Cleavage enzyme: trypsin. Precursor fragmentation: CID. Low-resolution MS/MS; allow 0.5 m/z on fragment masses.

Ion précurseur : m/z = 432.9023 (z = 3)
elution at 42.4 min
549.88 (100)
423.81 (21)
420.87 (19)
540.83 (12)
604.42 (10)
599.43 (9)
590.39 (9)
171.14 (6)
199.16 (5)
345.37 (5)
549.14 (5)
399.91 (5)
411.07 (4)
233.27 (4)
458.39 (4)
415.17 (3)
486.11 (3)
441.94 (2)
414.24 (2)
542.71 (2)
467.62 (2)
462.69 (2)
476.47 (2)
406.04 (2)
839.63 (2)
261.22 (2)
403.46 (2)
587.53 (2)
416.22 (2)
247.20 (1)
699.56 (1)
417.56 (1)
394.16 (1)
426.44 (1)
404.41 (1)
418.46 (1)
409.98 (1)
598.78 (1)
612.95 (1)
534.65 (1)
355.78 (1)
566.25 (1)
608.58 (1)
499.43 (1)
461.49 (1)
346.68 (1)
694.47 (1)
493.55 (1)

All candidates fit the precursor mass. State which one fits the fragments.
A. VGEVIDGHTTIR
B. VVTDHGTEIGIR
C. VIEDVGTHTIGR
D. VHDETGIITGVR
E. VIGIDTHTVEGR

The answer is B, VVTDHGTEIGIR.

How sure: confident, 99%
Peaks accounted for:
- 345.37: y_3
- 458.39: y_4
- 441.94: y_8++
- 549.88: y_10++
- 599.43: y_11++
- 199.16: b_2
- 415.17: b_4
- 540.83: y_10-H2O++
- 590.39: y_11-H2O++
- 171.14: a_2